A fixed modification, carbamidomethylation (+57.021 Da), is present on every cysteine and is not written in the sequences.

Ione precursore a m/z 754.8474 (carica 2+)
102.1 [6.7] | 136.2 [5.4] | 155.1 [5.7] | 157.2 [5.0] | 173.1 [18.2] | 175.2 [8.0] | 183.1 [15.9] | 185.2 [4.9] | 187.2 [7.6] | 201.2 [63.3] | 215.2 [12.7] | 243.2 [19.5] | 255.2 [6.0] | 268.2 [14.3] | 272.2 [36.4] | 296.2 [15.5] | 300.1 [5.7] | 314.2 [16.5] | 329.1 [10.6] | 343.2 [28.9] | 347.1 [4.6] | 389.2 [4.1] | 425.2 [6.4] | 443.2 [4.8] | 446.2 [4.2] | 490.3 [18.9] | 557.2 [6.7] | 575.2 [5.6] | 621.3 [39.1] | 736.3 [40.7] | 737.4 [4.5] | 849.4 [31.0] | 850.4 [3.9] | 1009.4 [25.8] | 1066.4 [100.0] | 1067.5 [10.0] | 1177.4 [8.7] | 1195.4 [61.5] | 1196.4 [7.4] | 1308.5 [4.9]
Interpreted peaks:
* 175.2 = y1
* 272.2 = y2
* 343.2 = y3
* 490.3 = y4
* 621.3 = y5
* 736.3 = y6
* 849.4 = y7
* 1009.4 = y8
* 1066.4 = y9
* 1195.4 = y10
* 1308.5 = y11
* 201.2 = b2
* 314.2 = b3
* 443.2 = b4
* 157.2 = y1-H2O
* 255.2 = y2-NH3
* 1177.4 = y10-H2O
* 183.1 = b2-H2O
* 296.2 = b3-H2O
* 102.1 = a1
* 173.1 = a2
* 737.4 = y6 M+1
* 850.4 = y7 M+1
* 1067.5 = y9 M+1
* 1196.4 = y10 M+1
Sequence: EAIEGCLDMFAPR - confident, 99%
PTMs: only the fixed ones; Molecular formula: C64H101N17O21S2; Calculated monoisotopic mass: 1507.6799 Da; Cleavages seen: 11 of 12; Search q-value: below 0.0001; Protein's organism: Salmonella phage; Order not shown by the fragments: E1-A2

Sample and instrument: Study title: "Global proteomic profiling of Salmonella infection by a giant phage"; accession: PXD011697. This one is from Salmonella phage SPN3US. Sample conditions: material: cells; medium: M9CA medium with glucose. enzyme=trypsin. MS instrument: Orbitrap Fusion Lumos. Fragment m/z values are accurate only to about 0.5.